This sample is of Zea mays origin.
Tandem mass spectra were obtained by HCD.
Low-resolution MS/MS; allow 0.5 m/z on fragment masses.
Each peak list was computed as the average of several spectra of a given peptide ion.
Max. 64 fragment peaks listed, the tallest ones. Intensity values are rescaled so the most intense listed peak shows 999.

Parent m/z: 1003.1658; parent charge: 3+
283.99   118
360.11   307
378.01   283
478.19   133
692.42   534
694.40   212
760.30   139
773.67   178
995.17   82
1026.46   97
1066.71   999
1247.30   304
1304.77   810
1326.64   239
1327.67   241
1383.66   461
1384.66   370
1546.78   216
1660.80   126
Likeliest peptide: SNVVDDM(+15.99)VSSNAILYGPGEHPDHVVVIK
Assignment confidence: fairly confident, 90%
Modifications: oxidation on M7
Chemical formula: C131H207N35O44S
Explained intensity: 84%
Bond coverage: 7 of 27
Explained peaks:
b3-NH3+ 283.99
y13++ 692.42
y6+ 694.40
b7-NH3+ 760.30
y14++ 773.67
y9-NH3+ 1026.46
y20++ 1066.71
y23++ 1247.30
y24++ 1304.77
y12+ 1326.64
y12+ iso1 1327.67
y13+ 1383.66
y13+ iso1 1384.66
y14+ 1546.78